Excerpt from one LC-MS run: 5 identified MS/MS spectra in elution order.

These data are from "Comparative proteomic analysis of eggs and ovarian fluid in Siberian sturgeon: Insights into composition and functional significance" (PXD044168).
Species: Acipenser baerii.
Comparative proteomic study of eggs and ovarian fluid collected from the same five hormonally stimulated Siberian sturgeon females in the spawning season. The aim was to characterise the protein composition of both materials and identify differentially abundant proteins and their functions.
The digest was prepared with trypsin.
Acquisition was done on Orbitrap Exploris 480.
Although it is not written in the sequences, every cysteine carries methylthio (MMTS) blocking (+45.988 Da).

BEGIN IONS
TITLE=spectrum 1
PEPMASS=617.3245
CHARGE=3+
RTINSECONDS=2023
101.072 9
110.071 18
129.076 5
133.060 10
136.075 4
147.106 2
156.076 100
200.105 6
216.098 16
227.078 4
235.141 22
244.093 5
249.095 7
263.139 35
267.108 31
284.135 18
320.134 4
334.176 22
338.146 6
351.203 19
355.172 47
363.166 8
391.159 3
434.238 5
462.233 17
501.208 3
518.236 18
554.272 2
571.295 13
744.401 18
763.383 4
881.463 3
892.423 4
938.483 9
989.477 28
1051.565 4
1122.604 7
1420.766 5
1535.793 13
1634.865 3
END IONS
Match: TNVN(deam)GGAIALGHPLGASGSR - good, 85%; anything else - speculative, 15%
Calculated monoisotopic mass: 1848.9442 Da; Protein match: 3-ketoacyl-CoA thiolase, mitochondrial isoform X1 (Acaa2, A0AAD8GKL4)
Fragment assignments: 744.401 = y8+, 110.071 = Imm-H, 216.098 = b2+, 1535.793 = y17+, 938.483 = y10+, 1122.604 = y12+, 1420.766 = y16+, 1051.565 = y11+, 1634.865 = y18+, 881.463 = y9+

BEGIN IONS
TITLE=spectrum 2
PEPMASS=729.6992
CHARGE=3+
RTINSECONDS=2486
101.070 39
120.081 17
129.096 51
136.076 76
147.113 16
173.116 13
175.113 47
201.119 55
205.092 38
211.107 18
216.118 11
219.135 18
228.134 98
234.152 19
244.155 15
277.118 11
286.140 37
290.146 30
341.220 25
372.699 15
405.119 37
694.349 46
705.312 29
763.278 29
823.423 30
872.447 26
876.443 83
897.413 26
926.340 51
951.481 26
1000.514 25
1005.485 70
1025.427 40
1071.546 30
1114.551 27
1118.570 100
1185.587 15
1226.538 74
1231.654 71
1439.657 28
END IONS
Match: KATIENSQQAYQEAFEISK picked at isotope +2 - good, 90%
Calculated monoisotopic mass: 2184.0699 Da
Fragment assignments: 136.076 = Imm-Y, 101.070 = Imm-Q, 1071.546 = b10+, 823.423 = y7+, 1114.551 = y9+, 951.481 = y8+, 872.447 = b8+, 1000.514 = b9+, 120.081 = Imm-F, 147.113 = y1+, 1185.587 = y10+, 372.699 = b7++

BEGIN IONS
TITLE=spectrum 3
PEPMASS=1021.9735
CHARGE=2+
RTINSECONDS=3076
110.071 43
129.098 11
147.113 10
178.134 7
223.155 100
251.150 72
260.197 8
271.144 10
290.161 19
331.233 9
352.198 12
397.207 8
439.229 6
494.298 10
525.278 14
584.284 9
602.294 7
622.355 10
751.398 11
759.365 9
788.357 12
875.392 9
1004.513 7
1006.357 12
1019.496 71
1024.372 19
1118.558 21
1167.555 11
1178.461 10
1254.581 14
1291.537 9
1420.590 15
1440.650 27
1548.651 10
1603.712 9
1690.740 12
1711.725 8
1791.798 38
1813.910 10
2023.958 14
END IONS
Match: HITSYGESCPGLEQYAIK picked at isotope +1 - firm, 99%
Calculated monoisotopic mass: 2040.9285 Da; Protein match: T-complex protein 1 subunit theta (CCT8, A0AAD8G4Y2)
Fragment assignments: 223.155 = a2+, 251.150 = b2+, 110.071 = Imm-H, 1791.798 = y16+, 1440.650 = y13+, 1420.590 = b13+, 1254.581 = y11+, 1690.740 = y15+, 788.357 = b7+, 352.198 = b3+, 751.398 = y6+, 1167.555 = y10+, 494.298 = y4+, 1178.461 = b11+, 147.113 = y1+, 622.355 = y5+, 1548.651 = b14+, 1291.537 = b12+, 331.233 = y3+, 1603.712 = y14+, 875.392 = b8+, 584.284 = y10++, 397.207 = int. PGLE, 1711.725 = b15+, 260.197 = y2+, 602.294 = b5+, 439.229 = b4+

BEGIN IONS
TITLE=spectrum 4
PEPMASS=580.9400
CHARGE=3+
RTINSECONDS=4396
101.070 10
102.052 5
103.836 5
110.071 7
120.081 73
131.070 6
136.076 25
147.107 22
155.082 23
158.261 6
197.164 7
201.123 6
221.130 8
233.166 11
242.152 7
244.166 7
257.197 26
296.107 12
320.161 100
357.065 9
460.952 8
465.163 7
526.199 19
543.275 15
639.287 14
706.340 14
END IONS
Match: KIGDEYFTFITECK picked at isotope +1 - good, 90%
Calculated monoisotopic mass: 1738.7946 Da; Protein match: T-complex protein 1 subunit gamma (cct3, A0AAD8FUW3)
Fragment assignments: 120.081 = Imm-F, 136.076 = Imm-Y, 526.199 = y4+, 543.275 = b5+, 639.287 = y5+, 706.340 = b6+, 296.107 = y2+, 465.163 = int. GDEY

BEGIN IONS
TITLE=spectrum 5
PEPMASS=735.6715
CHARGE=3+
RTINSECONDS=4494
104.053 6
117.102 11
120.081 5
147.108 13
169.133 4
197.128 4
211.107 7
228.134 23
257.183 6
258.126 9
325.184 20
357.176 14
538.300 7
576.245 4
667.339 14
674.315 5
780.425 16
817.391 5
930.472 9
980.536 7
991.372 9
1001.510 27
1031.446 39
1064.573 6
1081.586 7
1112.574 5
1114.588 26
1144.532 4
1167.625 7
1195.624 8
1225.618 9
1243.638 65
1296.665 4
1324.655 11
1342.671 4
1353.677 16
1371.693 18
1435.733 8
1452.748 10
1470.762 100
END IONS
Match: YHSSQSGDEMTSLLEYISR picked at isotope +2 - good, 90%
Calculated monoisotopic mass: 2201.9899 Da
Fragment assignments: 780.425 = y6+, 667.339 = y5+, 1324.655 = y11-NH3+, 991.372 = b9+, 980.536 = y8+, 1081.586 = y9+, 538.300 = y4+, 104.053 = Imm-M